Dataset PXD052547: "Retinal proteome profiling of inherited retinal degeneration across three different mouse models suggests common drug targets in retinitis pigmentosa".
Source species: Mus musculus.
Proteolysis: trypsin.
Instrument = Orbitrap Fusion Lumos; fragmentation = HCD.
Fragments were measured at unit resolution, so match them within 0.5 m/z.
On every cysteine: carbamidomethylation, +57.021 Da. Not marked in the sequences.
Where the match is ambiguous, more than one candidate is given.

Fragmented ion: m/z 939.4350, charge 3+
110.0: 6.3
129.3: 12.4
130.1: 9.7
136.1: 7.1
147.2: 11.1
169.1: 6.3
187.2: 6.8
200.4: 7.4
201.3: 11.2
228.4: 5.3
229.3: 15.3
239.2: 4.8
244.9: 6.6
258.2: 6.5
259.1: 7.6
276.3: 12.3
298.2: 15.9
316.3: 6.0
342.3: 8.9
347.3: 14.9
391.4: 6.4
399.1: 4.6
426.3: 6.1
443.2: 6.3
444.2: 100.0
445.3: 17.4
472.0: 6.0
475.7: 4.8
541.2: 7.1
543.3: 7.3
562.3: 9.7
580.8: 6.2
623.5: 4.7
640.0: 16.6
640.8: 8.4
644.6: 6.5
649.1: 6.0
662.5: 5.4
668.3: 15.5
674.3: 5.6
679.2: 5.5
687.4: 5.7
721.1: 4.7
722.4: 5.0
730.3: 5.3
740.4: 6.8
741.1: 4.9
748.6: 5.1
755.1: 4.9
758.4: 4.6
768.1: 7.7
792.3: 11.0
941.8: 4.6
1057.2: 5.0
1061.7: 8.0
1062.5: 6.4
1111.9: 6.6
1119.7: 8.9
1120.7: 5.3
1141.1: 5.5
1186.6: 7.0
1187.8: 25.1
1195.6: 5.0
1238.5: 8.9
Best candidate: DLLTHCVIQDDLDKDCSNMVPAEK
Conf.: near certain
Close rivals: n/a
Explained intensity: 51%
Bond coverage: 11 of 23
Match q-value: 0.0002
Species: Mus musculus
Order taken from the database: D1-L2, H5-C6, V7-D10, D11-D13, K14-M19
Peak identities: 110.0 (Imm-H); 129.3 (y1-H2O); 147.2 (y1); 201.3 (a2); 229.3 (b2); 258.2 (y2-H2O); 276.3 (y2); 342.3 (b3); 347.3 (y3); 443.2 (b4); 444.2 (y4); 445.3 (y4 isotope); 543.3 (y5); 562.3 (b5-H2O); 640.0 (y11++); 722.4 (b6-H2O); 740.4 (b6); 1187.8 (y20++); 1195.6 (b10); 1238.5 (y21++)